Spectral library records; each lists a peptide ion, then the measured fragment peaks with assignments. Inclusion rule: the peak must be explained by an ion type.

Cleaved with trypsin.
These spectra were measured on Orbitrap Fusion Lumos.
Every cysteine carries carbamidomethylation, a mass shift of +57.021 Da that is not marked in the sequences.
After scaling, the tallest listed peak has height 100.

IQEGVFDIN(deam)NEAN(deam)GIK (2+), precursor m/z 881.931
147.1124 : 37 (y1)
201.1237 : 14 (internal DI-CO)
225.1232 : 37 (b2-NH3)
229.1189 : 13 (internal DI)
230.0783 : 13 (internal N(deam)N)
230.1129 : 13 (internal QE-CO)
242.1499 : 100 (b2)
258.1098 : 24 (internal QE)
286.1401 : 28 (internal EGV)
315.1311 : 15 (internal QEG)
317.2182 : 37 (y3)
371.1904 : 17 (b3)
428.2141 : 18 (b4)
432.2466 : 22 (y4)
503.2833 : 29 (y5)
632.3262 : 21 (y6)
746.3642 : 17 (y7)
861.3970 : 58 (y8)
974.4788 : 48 (y9)
1089.5096 : 54 (y10)
1236.5725 : 83 (y11)
1335.6248 : 13 (y12)
1392.6631 : 29 (y13)
1504.6893 : 17 (y14-NH3)
1521.7061 : 30 (y14)
Assignment confidence: very likely, 90%
Also possible: IQEGVFDINN(deam)EAN(deam)GIK, long shot, 10%